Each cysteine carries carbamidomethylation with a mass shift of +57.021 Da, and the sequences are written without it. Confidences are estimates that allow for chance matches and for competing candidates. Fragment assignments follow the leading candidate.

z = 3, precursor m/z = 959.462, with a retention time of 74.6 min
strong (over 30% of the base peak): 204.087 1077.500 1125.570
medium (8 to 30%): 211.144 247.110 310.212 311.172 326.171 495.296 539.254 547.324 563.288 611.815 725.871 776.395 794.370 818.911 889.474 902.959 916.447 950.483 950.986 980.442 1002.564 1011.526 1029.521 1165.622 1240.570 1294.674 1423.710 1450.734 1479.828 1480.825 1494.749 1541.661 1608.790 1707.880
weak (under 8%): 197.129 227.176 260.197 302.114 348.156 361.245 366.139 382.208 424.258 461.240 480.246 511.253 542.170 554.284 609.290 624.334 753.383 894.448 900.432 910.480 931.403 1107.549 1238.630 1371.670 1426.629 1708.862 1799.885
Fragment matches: 480.246 (y4), 609.290 (y5), 794.370 (y7), 980.442 (y8), 1077.500 (y9), 539.254 (y9^2), 1240.570 (y10), 1541.661 (y12), 348.156 (b3), 461.240 (b4), 910.480 (b8), 1011.526 (b9), 1125.570 (b10), 563.288 (b10^2), 611.815 (b11^2), 1450.734 (b13), 725.871 (b13^2), 818.911 (b14^2), 1799.885 (b15), 1107.549 (b10-H2O), 554.284 (b10-H2O^2), 211.144 (internal PI), 227.176 (internal LL), 302.114 (internal DW), 326.171 (internal PID)
Top hit: SPYLLQHATNPIDWYPWGQEAFDK
Reliability: secure
Chemical formula: C136H186N32O38
Calculated mass: 2875.3606 Da
Intensity explained: 47%
Bonds covered: 14 of 23
Protein's organism: Psylliodes chrysocephalus
Order not fixed by the main ion series: S1-Y3, L5-A8, G18-Q19, A21-K24

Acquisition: Material from Psylliodes chrysocephalus was analysed. Conditions of this sample: material: whole body, adult females (pool of 4). Protease for the digest: trypsin. The fragmentation method was HCD, and the measurements were made on Q Exactive.